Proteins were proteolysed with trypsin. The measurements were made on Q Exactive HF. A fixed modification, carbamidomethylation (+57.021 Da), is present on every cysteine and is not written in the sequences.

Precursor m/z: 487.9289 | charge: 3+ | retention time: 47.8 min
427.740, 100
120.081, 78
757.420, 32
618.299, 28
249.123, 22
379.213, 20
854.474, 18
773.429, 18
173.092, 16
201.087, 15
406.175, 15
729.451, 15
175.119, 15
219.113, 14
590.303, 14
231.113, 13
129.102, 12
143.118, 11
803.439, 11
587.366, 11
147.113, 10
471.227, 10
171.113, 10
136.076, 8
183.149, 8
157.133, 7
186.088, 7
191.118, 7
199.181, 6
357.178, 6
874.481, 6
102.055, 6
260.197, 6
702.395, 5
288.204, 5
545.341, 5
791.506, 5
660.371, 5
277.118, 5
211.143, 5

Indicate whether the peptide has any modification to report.
No.

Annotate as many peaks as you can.
102.055 a1, 120.081 Imm-F, 175.119 y1, 183.149 int(LP-28), 191.118 int(FA-28), 211.143 int(LP), 219.113 int(FA), 249.123 a2, 277.118 b2, 288.204 y2, 379.213 y6^2+, 406.175 b3-18, 427.740 y7^2+, 545.341 y4, 590.303 b5-18, 660.371 y5, 757.420 y6, 854.474 y7

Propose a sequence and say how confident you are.
1) EFFALPPDEKLR (prob. 0.99)

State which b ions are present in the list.
b2.

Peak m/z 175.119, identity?
The ion y1 accounts for m/z 175.119: the last residue (R), charge 1+.

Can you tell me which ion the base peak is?
At m/z 427.740: y7^2+, corresponding to the last 7 residues (PPDEKLR), charge 2+.